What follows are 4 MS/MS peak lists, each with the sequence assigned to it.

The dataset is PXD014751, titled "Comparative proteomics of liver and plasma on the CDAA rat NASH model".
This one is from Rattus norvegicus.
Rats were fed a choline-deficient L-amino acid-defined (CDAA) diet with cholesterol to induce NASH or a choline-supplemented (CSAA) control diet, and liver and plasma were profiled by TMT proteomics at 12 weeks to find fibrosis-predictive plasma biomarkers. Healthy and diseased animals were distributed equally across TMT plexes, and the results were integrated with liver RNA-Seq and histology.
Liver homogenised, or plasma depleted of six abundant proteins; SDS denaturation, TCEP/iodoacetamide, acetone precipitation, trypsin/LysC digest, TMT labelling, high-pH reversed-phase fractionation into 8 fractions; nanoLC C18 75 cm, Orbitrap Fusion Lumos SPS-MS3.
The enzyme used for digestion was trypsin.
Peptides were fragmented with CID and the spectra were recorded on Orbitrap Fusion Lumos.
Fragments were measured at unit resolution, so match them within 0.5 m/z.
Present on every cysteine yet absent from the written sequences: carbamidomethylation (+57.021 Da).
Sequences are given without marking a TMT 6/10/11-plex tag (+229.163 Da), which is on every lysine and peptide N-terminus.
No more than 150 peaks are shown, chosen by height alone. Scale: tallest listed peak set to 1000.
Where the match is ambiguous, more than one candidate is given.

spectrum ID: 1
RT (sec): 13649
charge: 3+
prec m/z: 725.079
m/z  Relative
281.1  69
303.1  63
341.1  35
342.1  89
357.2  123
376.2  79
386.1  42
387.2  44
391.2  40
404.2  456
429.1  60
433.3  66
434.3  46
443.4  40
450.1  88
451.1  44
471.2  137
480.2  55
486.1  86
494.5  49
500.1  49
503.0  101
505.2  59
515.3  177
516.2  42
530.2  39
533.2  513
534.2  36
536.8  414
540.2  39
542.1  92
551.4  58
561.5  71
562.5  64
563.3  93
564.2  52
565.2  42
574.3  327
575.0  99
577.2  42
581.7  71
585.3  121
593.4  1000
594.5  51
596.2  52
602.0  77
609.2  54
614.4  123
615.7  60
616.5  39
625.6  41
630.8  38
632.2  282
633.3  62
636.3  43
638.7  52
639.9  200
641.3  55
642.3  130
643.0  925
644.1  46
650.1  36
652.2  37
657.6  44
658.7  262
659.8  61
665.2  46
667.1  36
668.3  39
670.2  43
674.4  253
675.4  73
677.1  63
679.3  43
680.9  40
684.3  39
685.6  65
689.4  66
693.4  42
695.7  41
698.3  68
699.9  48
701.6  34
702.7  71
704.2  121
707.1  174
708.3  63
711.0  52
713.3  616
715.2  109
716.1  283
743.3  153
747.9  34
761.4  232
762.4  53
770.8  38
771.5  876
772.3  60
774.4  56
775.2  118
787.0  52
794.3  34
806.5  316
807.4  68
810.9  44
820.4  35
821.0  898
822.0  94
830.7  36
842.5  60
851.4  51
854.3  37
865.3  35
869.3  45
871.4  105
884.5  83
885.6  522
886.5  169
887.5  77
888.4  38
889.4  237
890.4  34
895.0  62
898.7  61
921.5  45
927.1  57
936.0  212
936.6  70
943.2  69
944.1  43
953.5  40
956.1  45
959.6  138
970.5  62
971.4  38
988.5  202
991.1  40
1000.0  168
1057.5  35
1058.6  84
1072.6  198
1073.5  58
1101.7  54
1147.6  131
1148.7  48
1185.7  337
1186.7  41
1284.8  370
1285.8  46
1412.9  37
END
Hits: {"VSLITSELIVQEVETQR": "confident"}
Explained peaks:
y2	303.1
y3	404.2
y4-H2O	515.3
y4	533.2
y4 iso1	534.2
b8^2	536.8
b9^2	593.4
a4	614.4
y5	632.2
y5 iso1	633.3
b10^2	643.0
b11^2 or y12-H2O^2	707.1
y12^2	716.1
y6-H2O or b5	743.3
y6	761.4
b12^2	771.5
b13^2	821.0
y7-H2O	871.4
b14^2	885.6
y7	889.4
y7 iso1	890.4
b15^2	936.0
b7	959.6
y8	988.5
b16^2	1000.0
b8	1072.6
b8 iso1	1073.5
b9	1185.7
b9 iso1	1186.7
b10	1284.8
b10 iso1	1285.8
b11	1412.9

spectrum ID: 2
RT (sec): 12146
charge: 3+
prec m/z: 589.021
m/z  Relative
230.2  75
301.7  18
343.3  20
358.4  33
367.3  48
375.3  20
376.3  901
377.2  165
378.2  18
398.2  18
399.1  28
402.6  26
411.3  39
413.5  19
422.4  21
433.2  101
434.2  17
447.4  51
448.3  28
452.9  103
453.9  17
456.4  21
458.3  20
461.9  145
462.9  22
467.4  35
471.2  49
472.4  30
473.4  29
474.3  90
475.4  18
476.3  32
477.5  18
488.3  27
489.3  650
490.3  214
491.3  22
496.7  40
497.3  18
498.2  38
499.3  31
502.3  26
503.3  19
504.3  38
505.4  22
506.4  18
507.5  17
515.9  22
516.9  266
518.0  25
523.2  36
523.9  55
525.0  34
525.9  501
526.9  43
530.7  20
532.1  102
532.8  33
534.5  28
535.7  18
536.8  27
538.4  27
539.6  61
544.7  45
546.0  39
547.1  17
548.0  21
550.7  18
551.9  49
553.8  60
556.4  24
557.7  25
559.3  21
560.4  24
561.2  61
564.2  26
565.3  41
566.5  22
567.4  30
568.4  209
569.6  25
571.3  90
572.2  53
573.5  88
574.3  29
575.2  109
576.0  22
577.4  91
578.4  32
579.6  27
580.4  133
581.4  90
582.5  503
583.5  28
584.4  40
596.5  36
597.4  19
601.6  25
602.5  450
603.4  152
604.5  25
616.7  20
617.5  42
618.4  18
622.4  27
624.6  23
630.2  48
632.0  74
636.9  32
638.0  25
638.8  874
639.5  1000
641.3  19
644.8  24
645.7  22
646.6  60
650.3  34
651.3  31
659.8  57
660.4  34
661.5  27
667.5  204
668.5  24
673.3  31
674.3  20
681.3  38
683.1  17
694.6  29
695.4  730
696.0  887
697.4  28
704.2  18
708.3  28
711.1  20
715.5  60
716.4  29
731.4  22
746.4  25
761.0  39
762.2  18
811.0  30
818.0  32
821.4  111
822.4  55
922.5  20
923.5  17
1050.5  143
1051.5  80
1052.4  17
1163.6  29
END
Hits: {"EDYALTQIILK": "confident"}
Explained peaks:
y1	376.3
y1 iso1	377.2
b6-H2O^2	452.9
b6^2	461.9
b2	474.3
b2 iso1	475.4
y2	489.3
y2 iso1	490.3
b7-H2O^2	516.9
b7^2	525.9
b8-H2O^2	573.5
b8^2	582.5
y3	602.5
y3 iso1	603.4
b9^2	638.8
b10^2	695.4
b4	708.3
y4	715.5
y4 iso1	716.4
b5	821.4
b5 iso1	822.4
b6	922.5
b7	1050.5
b7 iso1	1051.5
b8	1163.6

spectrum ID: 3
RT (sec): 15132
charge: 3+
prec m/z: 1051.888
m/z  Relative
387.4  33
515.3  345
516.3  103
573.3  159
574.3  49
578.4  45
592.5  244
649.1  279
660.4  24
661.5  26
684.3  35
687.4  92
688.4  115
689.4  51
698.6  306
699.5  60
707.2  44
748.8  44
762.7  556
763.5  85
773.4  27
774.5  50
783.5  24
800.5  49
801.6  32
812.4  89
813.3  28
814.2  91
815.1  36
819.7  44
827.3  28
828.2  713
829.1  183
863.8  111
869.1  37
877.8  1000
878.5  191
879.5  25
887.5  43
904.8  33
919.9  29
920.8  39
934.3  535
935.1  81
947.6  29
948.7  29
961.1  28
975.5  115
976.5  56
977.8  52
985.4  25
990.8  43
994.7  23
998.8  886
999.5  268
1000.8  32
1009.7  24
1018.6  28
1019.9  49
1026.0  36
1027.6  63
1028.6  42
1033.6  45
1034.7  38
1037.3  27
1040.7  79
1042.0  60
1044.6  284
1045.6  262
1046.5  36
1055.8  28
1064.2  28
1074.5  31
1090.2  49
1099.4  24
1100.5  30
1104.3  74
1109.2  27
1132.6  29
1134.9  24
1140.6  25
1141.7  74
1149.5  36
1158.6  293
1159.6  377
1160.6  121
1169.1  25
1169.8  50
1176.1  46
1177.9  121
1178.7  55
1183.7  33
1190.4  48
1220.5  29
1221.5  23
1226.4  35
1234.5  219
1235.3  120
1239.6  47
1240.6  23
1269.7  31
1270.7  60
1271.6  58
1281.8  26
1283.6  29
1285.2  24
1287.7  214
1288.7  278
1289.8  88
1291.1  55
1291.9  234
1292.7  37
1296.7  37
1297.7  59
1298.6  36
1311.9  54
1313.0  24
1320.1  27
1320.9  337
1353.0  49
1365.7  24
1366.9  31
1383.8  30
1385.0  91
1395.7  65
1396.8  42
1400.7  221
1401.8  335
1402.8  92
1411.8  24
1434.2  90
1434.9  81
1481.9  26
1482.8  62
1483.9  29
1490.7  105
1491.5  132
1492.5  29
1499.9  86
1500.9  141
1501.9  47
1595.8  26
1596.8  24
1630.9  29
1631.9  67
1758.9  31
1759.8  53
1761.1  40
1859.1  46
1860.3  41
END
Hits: {"LGDPAEYAHLVQMVIENPFLNGEVIR": "confident"}
Explained peaks:
y3	387.4
b3	515.3
y4	516.3
y5	573.3
y5 iso1	574.3
b9^2	592.5
b10^2	649.1
y6	687.4
b11^2	698.6
b12^2	762.7
y7-NH3	783.5
y7	800.5
y7 iso1	801.6
b6	812.4
b6 iso1	813.3
b13^2	828.2
b14^2	877.8
b15^2	934.3
b7	975.5
b7 iso1	976.5
b16^2	998.8
y9	1044.6
y19^2	1090.2
y10-H2O	1140.6
y10	1158.6
b19^2	1177.9
b9	1183.7
b20^2	1234.5
y11	1287.7
b10	1296.7
y12-NH3	1383.8
b11	1395.7
b11 iso1	1396.8
y12	1400.7
b24^2	1434.2
b25^2	1490.7
y13	1499.9
y14	1630.9
y15	1758.9

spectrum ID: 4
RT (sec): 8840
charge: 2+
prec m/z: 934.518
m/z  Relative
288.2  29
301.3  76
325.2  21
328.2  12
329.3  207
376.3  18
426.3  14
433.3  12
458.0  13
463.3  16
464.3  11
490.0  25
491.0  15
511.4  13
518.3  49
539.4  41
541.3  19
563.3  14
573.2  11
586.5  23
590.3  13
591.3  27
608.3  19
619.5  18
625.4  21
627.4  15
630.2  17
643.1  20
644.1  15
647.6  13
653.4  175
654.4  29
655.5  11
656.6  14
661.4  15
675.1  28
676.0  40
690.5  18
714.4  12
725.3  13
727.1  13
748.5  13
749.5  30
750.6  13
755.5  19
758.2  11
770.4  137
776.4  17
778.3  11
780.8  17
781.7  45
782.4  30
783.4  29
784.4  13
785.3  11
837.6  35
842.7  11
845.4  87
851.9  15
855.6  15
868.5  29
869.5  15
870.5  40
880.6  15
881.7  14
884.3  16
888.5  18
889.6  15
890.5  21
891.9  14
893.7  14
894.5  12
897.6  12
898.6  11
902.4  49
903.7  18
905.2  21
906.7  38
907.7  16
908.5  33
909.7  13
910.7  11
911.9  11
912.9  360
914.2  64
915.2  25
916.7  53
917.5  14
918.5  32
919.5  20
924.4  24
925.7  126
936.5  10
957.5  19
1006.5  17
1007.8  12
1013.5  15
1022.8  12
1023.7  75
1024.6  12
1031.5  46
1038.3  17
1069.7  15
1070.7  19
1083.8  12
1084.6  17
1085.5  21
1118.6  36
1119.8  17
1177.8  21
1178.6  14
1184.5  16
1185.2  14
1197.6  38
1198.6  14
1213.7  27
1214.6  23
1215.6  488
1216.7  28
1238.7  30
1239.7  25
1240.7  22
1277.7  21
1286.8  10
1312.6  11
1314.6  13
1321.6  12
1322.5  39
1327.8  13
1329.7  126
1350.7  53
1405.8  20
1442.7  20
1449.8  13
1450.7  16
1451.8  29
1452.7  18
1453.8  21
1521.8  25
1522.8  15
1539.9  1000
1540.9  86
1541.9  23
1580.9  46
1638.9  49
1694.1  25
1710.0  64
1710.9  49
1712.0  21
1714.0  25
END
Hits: {"VPLNPSVSPTETELR": "confident"}
Explained peaks:
y2	288.2
a1	301.3
b1	329.3
y4	518.3
b3	539.4
a4	625.4
b4	653.4
b4 iso1	654.4
y14^2	770.4
b6	837.6
y7	845.4
a7	908.5
b7-H2O	918.5
b7-H2O iso1	919.5
precursor-H2O^2	925.7
b8	1023.7
b8 iso1	1024.6
y9	1031.5
y10	1118.6
y10 iso1	1119.8
y11-H2O	1197.6
y11	1215.6
y11 iso1	1216.7
y12	1329.7
b11	1350.7
b12	1451.8
b12 iso1	1452.7
y14-H2O	1521.8
y14	1539.9
y14 iso1	1540.9
b13	1580.9
b14	1694.1